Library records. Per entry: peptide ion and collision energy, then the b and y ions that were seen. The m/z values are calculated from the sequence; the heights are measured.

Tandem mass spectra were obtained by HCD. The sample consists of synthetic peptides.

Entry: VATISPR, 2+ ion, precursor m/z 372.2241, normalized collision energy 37
(171.113 0.660) b_2
(175.119 0.690) y_1
(272.172 0.400) y_2
(359.204 1.000) y_3
(472.288 0.470) y_4
(573.336 0.820) y_5
(644.373 0.410) y_6

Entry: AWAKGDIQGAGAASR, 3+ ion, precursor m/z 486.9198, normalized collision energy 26
(175.119 0.030) y_1
(231.127 0.030) y_5^2
(258.124 0.260) b_2
(262.151 0.050) y_2
(266.646 0.050) y_6^2
(315.156 0.020) b_6^2
(329.161 0.030) b_3
(333.188 0.190) y_3
(359.186 0.030) y_8^2
(371.698 0.030) b_7^2
(404.225 0.140) y_4
(435.727 0.100) b_8^2
(461.247 0.920) y_5
(464.238 0.200) b_9^2
(499.756 0.030) b_10^2
(514.277 0.010) b_5
(528.267 0.030) b_11^2
(532.284 0.190) y_6
(565.799 0.060) y_12^2
(589.305 1.000) y_7
(599.304 0.030) b_13^2
(601.318 0.460) y_13^2
(629.304 0.140) b_6
(694.357 0.050) y_14^2
(717.364 0.050) y_8
(742.388 0.250) b_7
(870.447 0.050) b_8
(927.468 0.100) b_9
(1002.496 0.020) y_11

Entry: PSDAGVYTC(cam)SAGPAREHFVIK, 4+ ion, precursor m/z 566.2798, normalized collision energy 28
(147.113 0.070) y_1
(185.092 0.040) b_2
(260.197 0.110) y_2
(300.119 0.150) b_3
(359.265 0.030) y_3
(371.156 0.060) b_4
(428.178 0.190) b_5
(437.910 0.020) y_12^3
(491.254 0.160) y_13^3
(524.937 0.120) y_14^3
(527.246 0.680) b_6
(548.817 0.070) y_9^2
(577.327 0.350) y_10^2
(579.291 0.080) y_15^3
(612.846 0.380) y_11^2
(656.362 0.880) y_12^2
(690.309 0.250) b_7
(736.377 1.000) y_13^2
(786.901 0.630) y_14^2
(791.357 0.040) b_8
(868.433 0.140) y_15^2

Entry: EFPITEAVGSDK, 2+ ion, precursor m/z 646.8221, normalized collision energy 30
(147.113 0.020) y_1
(262.140 0.020) y_2
(277.118 0.110) b_2
(349.172 0.030) y_3
(374.171 0.020) b_3
(406.193 0.130) y_4
(487.255 0.010) b_4
(505.262 0.090) y_5
(508.767 1.000) y_10^2
(576.299 0.150) y_6
(582.301 0.030) y_11^2
(705.341 0.150) y_7
(788.383 0.030) b_7
(806.389 0.860) y_8
(919.473 0.190) y_9
(1016.526 0.480) y_10

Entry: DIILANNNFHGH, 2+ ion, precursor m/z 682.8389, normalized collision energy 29
(156.077 0.050) y_1
(213.098 0.100) y_2
(229.118 1.000) b_2
(342.202 0.790) b_3
(350.157 0.190) y_3
(420.181 0.050) y_7^2
(455.286 0.180) b_4
(455.699 0.120) y_8^2
(497.226 0.100) y_4
(512.241 0.280) y_9^2
(526.324 0.050) b_5
(568.783 0.230) y_10^2
(611.268 0.080) y_5
(725.311 0.170) y_6
(839.354 0.430) y_7
(910.391 0.950) y_8
(1023.476 0.640) y_9
(1136.560 0.150) y_10

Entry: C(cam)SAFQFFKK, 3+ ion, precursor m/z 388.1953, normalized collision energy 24
(147.113 0.250) y_1
(248.070 0.210) b_2
(275.208 0.260) y_2
(285.176 0.170) y_4^2
(319.107 0.640) b_3
(349.205 0.150) y_5^2
(422.276 0.580) y_3
(422.739 0.920) y_6^2
(458.258 0.960) y_7^2
(466.175 0.380) b_4
(501.774 0.920) y_8^2
(508.737 0.040) b_8^2
(569.345 1.000) y_4
(594.234 0.110) b_5
(697.403 0.410) y_5
(844.472 0.200) y_6

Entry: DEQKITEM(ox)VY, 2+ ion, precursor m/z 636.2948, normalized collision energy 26
(182.081 0.580) y_1
(245.077 0.290) b_2
(281.150 0.380) y_2
(373.135 0.140) b_3
(422.706 0.100) b_7^2
(428.185 0.100) y_3
(450.231 0.010) y_7^2
(496.224 1.000) b_8^2
(501.230 0.080) b_4
(514.260 0.030) y_8^2
(545.758 0.060) b_9^2
(557.228 0.070) y_4
(614.314 0.320) b_5
(658.275 0.070) y_5
(715.362 0.210) b_6
(771.359 0.030) y_6
(844.405 0.340) b_7
(899.454 0.150) y_7
(991.440 0.990) b_8
(1027.513 0.140) y_8
(1090.509 0.410) b_9

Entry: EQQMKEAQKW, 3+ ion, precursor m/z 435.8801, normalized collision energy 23
(205.097 0.120) y_1
(231.129 0.020) y_3^2
(258.108 0.060) b_2
(266.648 0.050) y_4^2
(331.169 0.010) y_5^2
(333.192 0.100) y_2
(386.167 0.010) b_3
(395.216 0.820) y_6^2
(423.195 0.040) b_7^2
(460.737 1.000) y_7^2
(461.251 0.620) y_3
(524.766 0.850) y_8^2
(532.288 0.270) y_4
(551.271 0.030) b_9^2
(588.795 0.070) y_9^2
(661.330 0.190) y_5
(789.425 0.020) y_6

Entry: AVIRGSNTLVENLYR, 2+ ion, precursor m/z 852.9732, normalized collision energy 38
(171.113 0.306) b_2
(175.119 1.000) y_1
(338.182 0.083) y_2
(400.225 0.083) b_8^2
(440.298 0.139) b_4
(451.266 0.056) y_3
(456.767 0.056) b_9^2
(565.309 0.361) y_4
(694.352 0.139) y_5
(698.394 0.083) b_7
(711.378 0.083) y_12^2
(793.420 0.111) y_6
(799.442 0.194) b_8
(906.504 0.111) y_7
(912.526 0.250) b_9
(1007.552 0.056) y_8
(1011.595 0.194) b_10
(1121.595 0.083) y_9
(1140.637 0.194) b_11
(1208.627 0.083) y_10
(1254.680 0.167) b_12
(1265.648 0.417) y_11

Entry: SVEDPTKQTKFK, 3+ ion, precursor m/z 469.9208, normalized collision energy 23
(187.108 0.150) b_2
(431.177 0.020) b_4
(489.293 0.200) y_8^2
(546.806 0.090) y_9^2
(611.327 1.000) y_10^2
(651.382 0.010) y_5
(660.862 0.050) y_11^2

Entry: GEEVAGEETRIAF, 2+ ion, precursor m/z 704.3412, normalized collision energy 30
(166.086 0.150) y_1
(187.071 0.340) b_2
(237.123 0.090) y_2
(316.114 0.590) b_3
(415.182 0.140) b_4
(486.219 0.080) b_5
(497.254 0.020) y_9^2
(506.309 0.060) y_4
(529.741 0.050) b_10^2
(543.241 0.020) b_6
(586.283 0.020) b_11^2
(607.356 0.160) y_5
(736.399 0.200) y_6
(865.441 0.140) y_7
(922.463 1.000) y_8
(993.500 0.960) y_9
(1058.475 0.060) b_10
(1092.568 0.190) y_10
(1171.559 0.050) b_11
(1221.611 0.030) y_11
(1242.596 0.020) b_12

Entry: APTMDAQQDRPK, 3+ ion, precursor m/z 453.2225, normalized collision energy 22
(147.113 0.017) y_1
(169.097 0.133) b_2
(200.637 0.050) y_3^2
(244.166 0.017) y_2
(400.267 0.017) y_3
(421.728 0.100) y_7^2
(479.241 0.117) y_8^2
(515.294 0.033) y_4
(516.212 0.033) b_5
(544.761 0.217) y_9^2
(595.285 1.000) y_10^2
(643.352 0.067) y_5
(643.812 0.367) y_11^2

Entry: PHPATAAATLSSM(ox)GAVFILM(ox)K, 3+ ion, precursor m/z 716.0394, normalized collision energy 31
(147.113 0.390) y_1
(235.119 1.000) b_2
(294.148 0.370) y_2
(359.188 0.060) b_8^2
(407.232 0.500) y_3
(409.711 0.190) b_9^2
(466.253 0.060) b_10^2
(520.316 0.250) y_4
(521.277 0.050) y_9^2
(575.294 0.160) b_6
(646.331 0.470) b_7
(655.314 0.090) b_14^2
(667.385 0.590) y_5
(690.832 0.100) b_15^2
(717.368 0.600) b_8
(740.367 0.080) b_16^2
(766.453 0.360) y_6
(818.416 0.570) b_9
(837.490 0.100) y_7
(894.512 0.500) y_8
(931.500 0.200) b_10
(1018.532 0.180) b_11
(1041.547 0.200) y_9
(1128.579 0.220) y_10
(1215.611 0.330) y_11